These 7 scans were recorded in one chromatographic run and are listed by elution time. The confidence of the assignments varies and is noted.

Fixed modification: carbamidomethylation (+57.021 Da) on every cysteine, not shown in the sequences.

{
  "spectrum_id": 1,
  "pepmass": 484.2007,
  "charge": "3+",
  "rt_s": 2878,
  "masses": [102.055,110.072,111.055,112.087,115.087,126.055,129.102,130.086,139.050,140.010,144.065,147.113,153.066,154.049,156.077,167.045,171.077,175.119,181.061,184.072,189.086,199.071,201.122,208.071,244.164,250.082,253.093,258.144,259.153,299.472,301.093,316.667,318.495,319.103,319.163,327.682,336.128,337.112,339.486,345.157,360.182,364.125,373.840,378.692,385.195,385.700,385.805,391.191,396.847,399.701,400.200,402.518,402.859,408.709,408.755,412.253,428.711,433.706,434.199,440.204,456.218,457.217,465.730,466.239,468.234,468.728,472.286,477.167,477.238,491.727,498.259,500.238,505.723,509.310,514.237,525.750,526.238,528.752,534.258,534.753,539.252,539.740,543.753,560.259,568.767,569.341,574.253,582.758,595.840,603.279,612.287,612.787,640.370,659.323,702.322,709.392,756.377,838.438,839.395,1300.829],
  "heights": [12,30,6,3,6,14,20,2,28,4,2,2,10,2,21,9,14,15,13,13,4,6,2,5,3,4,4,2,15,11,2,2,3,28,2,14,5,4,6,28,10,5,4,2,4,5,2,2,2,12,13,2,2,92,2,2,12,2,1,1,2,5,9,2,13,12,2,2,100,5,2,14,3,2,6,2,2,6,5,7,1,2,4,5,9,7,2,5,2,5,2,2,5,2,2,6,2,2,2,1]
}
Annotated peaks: 102.06 a1; 110.07 imm. H; 112.09 imm. R-17; 156.08 y1; 189.09 a2; 199.07 b2-18; 327.68 y4^2; 385.20 y5^2; 428.71 y6^2; 456.22 int. PSDR; 468.23 y7-18^2; 468.73 y7-17^2; 477.17 b8^2; 477.24 y7^2; 498.26 y3; 525.75 y8-17^2; 534.26 y8^2; 568.77 y9-98^2; 612.29 y10-98^2; 612.79 y10-98^2+i; 839.40 y6-17
Candidates:
1) ESS[+79.9663]NPSDRWRH	85%
2) ES[+79.9663]SNPSDRWRH	10%
The site of the modification is ambiguous.
Order not fixed by the main ion series: E1-S3, W9-R10

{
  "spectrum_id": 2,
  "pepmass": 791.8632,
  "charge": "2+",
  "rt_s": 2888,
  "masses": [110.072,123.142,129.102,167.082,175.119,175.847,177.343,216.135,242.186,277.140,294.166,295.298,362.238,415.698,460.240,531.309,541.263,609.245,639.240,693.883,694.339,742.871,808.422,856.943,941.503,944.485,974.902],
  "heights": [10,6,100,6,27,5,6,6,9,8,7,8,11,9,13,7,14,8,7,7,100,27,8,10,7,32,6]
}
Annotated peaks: 129.10 y1-18; 242.19 b2; 362.24 y3; 541.26 b5-98; 639.24 b5; 742.87 prec-98^2; 944.49 y8
Candidates:
1) KLS[+79.9663]DDPCPVESKK	90%
Order not fixed by the main ion series: K1-L2, S3-D5, P6-E10, S11-K13

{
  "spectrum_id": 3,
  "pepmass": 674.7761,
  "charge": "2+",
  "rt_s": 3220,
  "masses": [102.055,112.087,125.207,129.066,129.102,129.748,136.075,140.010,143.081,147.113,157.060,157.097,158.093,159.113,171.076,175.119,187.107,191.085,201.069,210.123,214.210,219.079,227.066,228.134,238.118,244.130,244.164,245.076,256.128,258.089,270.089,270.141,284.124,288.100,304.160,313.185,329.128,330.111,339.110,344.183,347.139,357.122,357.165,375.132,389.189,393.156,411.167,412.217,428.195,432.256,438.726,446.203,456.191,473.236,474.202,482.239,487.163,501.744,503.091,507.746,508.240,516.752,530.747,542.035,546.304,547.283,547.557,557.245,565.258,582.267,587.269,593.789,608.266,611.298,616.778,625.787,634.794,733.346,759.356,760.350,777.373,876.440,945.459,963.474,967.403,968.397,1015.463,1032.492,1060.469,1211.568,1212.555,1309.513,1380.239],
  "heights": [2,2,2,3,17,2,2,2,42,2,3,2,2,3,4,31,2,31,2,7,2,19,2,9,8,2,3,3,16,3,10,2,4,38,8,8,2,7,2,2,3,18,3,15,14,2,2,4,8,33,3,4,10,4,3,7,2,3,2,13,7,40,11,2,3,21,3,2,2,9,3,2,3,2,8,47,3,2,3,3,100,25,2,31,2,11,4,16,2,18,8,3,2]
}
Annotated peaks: 102.06 imm. E; 112.09 imm. R-17; 158.09 y1-17; 159.11 int. SV-28; 175.12 y1; 187.11 int. SV; 191.09 a2; 201.07 b2-18; 219.08 b2; 227.07 int. ED-18; 244.13 int. DK; 245.08 int. ED; 288.10 b3-98; 304.16 y2; 375.13 b4-98; 389.19 y6^2; 432.26 y3; 438.73 y7^2; 473.24 y8-18^2; 474.20 b5-98; 482.24 y8^2; 516.75 y9-98^2; 547.28 y4; 582.27 y10-98^2; 625.79 prec-98^2; 759.36 y6-18; 760.35 y6-17; 777.37 y6; 876.44 y7; 945.46 y8-18; 963.47 y8; 1032.49 y9-98
Candidates:
1) SMS[+79.9663]SVTEDKER	99%
Order not fixed by the main ion series: S1-M2, T6-E7

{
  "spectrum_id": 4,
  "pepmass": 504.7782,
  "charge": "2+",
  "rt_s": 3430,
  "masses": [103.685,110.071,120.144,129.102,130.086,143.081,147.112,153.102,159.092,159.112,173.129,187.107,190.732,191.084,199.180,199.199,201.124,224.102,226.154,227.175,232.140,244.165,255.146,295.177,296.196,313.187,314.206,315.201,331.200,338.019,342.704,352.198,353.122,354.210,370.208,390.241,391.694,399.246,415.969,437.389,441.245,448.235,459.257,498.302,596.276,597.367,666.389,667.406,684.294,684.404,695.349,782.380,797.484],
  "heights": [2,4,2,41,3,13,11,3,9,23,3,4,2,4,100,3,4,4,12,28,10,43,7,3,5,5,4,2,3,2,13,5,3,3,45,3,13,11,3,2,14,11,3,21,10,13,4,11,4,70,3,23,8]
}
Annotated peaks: 129.10 y1-18; 130.09 y1-17; 147.11 y1; 159.11 int. SV-28; 173.13 int. LS-28; 187.11 int. SV; 199.18 a2; 201.12 int. LS; 226.15 y2-18; 227.18 b2; 244.17 y2; 296.20 b3-18; 313.19 y3-98; 314.21 b3; 315.20 int. SVK; 342.70 y7-98^2; 353.12 int. KGS[+79.9663]; 370.21 y4-98; 391.69 y7^2; 399.25 y8-98^2; 448.24 y8^2; 498.30 y5-98; 596.28 y5; 597.37 y6-98; 667.41 b7-98; 684.40 y7-98; 695.35 y6; 782.38 y7; 797.48 y8-98
Candidates:
1) LLSVKGS[+79.9663]PK	99%
Order not fixed by the main ion series: K5-S7

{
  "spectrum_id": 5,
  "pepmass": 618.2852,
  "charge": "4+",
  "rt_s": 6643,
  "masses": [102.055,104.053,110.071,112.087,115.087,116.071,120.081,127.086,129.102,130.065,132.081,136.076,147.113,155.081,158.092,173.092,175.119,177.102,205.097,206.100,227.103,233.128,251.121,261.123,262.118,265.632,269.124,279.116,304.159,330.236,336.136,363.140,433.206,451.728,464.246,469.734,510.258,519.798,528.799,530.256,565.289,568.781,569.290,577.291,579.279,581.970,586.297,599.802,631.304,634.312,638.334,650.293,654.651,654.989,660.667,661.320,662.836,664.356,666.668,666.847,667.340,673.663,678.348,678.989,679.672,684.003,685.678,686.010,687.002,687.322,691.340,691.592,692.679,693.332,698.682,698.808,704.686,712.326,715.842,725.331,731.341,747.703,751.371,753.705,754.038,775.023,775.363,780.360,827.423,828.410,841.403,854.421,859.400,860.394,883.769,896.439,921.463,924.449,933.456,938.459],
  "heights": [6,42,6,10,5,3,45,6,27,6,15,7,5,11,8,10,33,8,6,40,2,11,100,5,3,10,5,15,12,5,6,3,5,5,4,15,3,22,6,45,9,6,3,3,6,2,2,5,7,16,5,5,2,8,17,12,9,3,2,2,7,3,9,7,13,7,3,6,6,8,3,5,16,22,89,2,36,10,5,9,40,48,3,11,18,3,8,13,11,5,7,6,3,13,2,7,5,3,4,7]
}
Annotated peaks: 104.05 imm. M; 112.09 imm. R-17; 120.08 imm. F; 136.08 imm. Y; 158.09 y1-17; 175.12 y1; 251.12 a2; 262.12 int. FGG; 269.12 int. GGPG; 279.12 b2; 336.14 b3; 464.25 y4; 530.26 b11^2; 565.29 y5; 664.36 y6; 693.33 y19^3; 712.33 y20^3; 731.34 y21^3; 780.36 y22^3; 827.42 y7; 896.44 y8-98
Candidates:
1) MFGGPGTASRPSSSRS[+79.9663]YVTTSTR	20%
2) MFGGPGTAS[+79.9663]RPSSSRSYVTTSTR	20%
3) MFGGPGTASRPS[+79.9663]SSRSYVTTSTR	15%
4) MFGGPGT[+79.9663]ASRPSSSRSYVTTSTR	15%
5) anything else	30%
The site of the modification is ambiguous.

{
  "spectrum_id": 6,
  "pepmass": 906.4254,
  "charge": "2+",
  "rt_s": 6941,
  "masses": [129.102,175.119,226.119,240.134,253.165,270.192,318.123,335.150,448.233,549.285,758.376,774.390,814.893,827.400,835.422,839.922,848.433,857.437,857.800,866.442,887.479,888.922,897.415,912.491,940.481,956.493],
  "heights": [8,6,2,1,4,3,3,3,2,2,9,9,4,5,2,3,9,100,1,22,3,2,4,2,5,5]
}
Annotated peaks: 175.12 y1; 226.12 int. PQ; 253.17 b2-17; 270.19 b2; 318.12 y2-17; 335.15 y2; 448.23 y3; 549.29 y4; 758.38 b7; 774.39 y6; 827.40 b8-98; 857.44 prec-98^2; 887.48 y7; 897.42 prec-18^2; 940.48 b9-98; 956.49 y8-98
Candidates:
1) LRGQSTDS[+79.9663]LPQTICR	99%
Order not fixed by the main ion series: L1-R2, G3-D7, P10-Q11

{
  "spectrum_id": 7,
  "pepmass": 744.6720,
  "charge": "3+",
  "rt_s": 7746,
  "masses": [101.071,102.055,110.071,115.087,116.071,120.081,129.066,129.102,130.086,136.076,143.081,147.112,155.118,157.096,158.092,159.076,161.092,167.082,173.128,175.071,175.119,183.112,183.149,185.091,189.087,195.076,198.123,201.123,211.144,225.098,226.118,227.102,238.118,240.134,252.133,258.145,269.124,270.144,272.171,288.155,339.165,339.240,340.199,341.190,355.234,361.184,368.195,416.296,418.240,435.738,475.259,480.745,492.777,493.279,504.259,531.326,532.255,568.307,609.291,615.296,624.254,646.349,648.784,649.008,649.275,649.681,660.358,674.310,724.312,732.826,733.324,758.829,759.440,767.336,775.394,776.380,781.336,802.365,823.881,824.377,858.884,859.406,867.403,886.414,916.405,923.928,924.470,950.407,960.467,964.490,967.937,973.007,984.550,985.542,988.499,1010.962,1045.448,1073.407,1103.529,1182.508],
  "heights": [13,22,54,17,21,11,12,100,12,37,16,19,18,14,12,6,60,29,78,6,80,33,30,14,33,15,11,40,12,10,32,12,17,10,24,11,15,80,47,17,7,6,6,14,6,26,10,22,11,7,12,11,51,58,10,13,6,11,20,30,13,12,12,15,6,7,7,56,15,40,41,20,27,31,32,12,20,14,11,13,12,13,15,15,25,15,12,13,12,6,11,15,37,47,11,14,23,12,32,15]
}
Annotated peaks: 101.07 imm. Q; 102.06 imm. E; 110.07 imm. H; 158.09 y1-17; 173.13 a2; 175.12 y1; 183.11 b2-18; 201.12 b2; 270.14 b3-18; 288.16 b3; 361.18 y3; 648.78 y11^2; 674.31 y6; 724.31 y13-17^2; 732.83 y13^2; 733.32 y13^2+i; 767.34 y14-98^2; 802.37 y7; 823.88 y15-98^2; 824.38 y15-98^2+i; 867.40 y16-98^2; 916.41 y8; 923.93 y17-98^2; 1010.96 y19-98^2; 1045.45 y9; 1182.51 y10
Candidates:
1) LSSLSLS[+79.9663]PANHENQPSEGER	99%
Order not fixed by the main ion series: L1-S2, L4-S7, P8-A9, P15-E17, G18-E19

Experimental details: Origin (species): Homo sapiens. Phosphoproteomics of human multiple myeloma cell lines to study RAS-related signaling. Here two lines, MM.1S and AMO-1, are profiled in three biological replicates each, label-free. Sample details: health: multiple myeloma; strain: AMO-1; extract: phosphopeptide enrichment (Fe3+-IMAC). Cleavage enzyme: trypsin. Fragmentation by HCD; spectra measured on Q Exactive Plus.